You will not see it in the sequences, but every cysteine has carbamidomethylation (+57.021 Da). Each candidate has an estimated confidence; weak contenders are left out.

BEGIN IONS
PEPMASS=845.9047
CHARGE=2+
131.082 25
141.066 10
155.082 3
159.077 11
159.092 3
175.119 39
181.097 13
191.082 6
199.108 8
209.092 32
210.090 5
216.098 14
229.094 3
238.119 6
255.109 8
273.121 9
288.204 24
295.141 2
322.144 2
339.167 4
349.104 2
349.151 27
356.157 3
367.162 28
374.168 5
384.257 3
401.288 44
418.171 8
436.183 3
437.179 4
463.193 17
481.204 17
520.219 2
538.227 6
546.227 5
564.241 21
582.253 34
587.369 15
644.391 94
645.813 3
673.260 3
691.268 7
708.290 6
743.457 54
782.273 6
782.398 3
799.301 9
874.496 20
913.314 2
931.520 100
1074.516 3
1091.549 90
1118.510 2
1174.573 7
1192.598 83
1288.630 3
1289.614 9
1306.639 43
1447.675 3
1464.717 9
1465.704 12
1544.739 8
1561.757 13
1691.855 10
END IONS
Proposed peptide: EPGTNTCGMVGWLIR
Confidence in the match: secure
Modifications: only the fixed ones
Chemical formula: C72H115N21O22S2
Theoretical neutral mass: 1689.7967 Da
Share of listed intensity explained: 82%
Bonds covered: 13 of 14
Source protein: Biotin carboxylase (SMACR_09567, A0A8S8ZG96)
Observed mass: 1689.795 Da
Residues the ladder does not order: G3-T4
Peak assignments:
| m/z | ion |
|---|---|
| 175.119 | y1 +R |
| 288.204 | y2 +I |
| 401.288 | y3 +L |
| 587.369 | y4 +W |
| 644.391 | y5 +G |
| 743.457 | y6 +V |
| 874.496 | y7 +M |
| 931.520 | y8 +G |
| 1091.549 | y9 +C |
| 1192.598 | y10 +T |
| 1306.639 | y11 +N |
| 1464.717 | y13 +GT |
| 1561.757 | y14 +P |
| 384.257 | y3-NH3 |
| 1074.516 | y9-NH3 |
| 1288.630 | y11-H2O |
| 1289.614 | y11-NH3 |
| 1447.675 | y13-NH3 |
| 1544.739 | y14-NH3 |
| 209.092 | b2-H2O |
| 367.162 | b4-H2O |
| 481.204 | b5-H2O |
| 582.253 | b6-H2O |
| 799.301 | b8-H2O |
| 199.108 | a2 |
| 131.082 | int GT-CO |
| 141.066 | int GT-H2O |
| 155.082 | int PG |
| 159.077 | int GT |
| 216.098 | int TN |
| 255.109 | int GTN-H2O |
| 273.121 | int GTN |
| 349.104 | int CGM |
| 374.168 | int GTNT |
| 159.092 | W immonium |

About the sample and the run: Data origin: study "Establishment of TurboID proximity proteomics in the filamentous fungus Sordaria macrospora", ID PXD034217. The sample material stems from Sordaria macrospora. The sample: material: mycelium; medium: Sordaria Westergaard's medium with 50 nM biotin and 40 mg/L arginine; time: 4 days growth; treatment: biotin boost 10 µM, 30 min; extract: biotin affinity purification (Strep-Tactin). The proteins had been digested by trypsin. The mass spectrometer was Q Exactive HF. The peak lists were processed by MaxQuant, which moves fragments of known charge to their 1+ m/z.